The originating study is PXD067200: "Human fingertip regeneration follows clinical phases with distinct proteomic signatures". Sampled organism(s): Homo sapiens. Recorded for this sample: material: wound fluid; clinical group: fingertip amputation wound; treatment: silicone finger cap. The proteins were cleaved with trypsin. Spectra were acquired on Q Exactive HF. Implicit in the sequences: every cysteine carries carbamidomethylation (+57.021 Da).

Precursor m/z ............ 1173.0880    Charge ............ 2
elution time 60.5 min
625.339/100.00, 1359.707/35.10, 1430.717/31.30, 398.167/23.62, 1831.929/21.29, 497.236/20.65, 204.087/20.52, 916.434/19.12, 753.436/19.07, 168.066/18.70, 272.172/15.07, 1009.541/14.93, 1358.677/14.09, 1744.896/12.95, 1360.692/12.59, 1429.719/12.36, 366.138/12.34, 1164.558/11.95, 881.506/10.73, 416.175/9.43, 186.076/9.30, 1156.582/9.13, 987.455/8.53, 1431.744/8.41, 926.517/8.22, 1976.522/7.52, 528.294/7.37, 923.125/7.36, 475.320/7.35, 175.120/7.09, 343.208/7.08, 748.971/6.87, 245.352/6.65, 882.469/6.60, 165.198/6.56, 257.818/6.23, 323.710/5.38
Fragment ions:
y6: 625.339
b4-18: 398.167
b5-18: 497.236
b9: 916.434
y7: 753.436
y2: 272.172
y9: 1009.541
y11: 1358.677
y12: 1429.719
prec-17^2: 1164.558
y8: 881.506
b4: 416.175
b10: 987.455
y5: 528.294
y1: 175.120
y3: 343.208
Best candidate: [+42.0106]-ASQSVSSNLAWYQQKPGQAPR
Match probability: 85%
Close rivals: none of these (15%)
Formula: C102H157N31O33
Monoisotopic mass: 2344.1560 Da
Precursor mass error: +2.3 ppm
Cleavages seen: 11 of 20
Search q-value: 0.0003
Stretches of unproven order: A1-S4, V5-L9, W11-Y12, G17-Q18